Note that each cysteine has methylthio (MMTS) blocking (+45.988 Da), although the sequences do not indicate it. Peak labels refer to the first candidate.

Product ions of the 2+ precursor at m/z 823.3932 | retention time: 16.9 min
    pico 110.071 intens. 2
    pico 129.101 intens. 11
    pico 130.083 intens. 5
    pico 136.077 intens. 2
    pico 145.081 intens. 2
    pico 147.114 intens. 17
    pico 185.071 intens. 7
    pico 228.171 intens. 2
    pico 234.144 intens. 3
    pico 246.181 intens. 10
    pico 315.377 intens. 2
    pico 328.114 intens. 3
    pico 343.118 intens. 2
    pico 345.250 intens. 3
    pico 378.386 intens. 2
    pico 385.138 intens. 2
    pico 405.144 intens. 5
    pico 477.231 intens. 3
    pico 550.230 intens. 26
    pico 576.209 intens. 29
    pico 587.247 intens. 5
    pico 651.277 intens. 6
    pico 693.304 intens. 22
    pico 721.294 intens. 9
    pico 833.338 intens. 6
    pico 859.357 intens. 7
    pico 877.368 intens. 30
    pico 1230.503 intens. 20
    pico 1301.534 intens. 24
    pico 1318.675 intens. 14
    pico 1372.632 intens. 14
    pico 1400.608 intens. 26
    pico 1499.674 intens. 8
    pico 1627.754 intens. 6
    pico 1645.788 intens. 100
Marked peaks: 147.114 [y1 +K]; 246.181 [y2 +V]; 345.250 [y3 +V]; 1318.675 [y12]; 328.114 [b3 +(+26.02)-EGD]; 385.138 [b4 +G]; 833.338 [b7 +YER]; 587.247 [b10++ +PNE]; 1230.503 [b11 +G]; 1301.534 [b12 +A]; 651.277 [b12++]; 1400.608 [b13 +V]; 1499.674 [b14 +V]; 129.101 [y1-H2O]; 228.171 [y2-H2O]; 1645.788 [prec]; 136.077 [Imm-Y]
Peptide: (+26.02)-EGDGYERPNEGAVVK
Assignment confidence: 0.80
Other possibilities: none in contention
Neutral mass: 1644.772 Da

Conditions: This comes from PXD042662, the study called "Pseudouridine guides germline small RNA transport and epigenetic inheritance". Organism(s): Arabidopsis thaliana. Experimental condition: extract: anti-GFP immunoprecipitation. The digest was prepared with trypsin. The spectra were recorded on Orbitrap Exploris 480.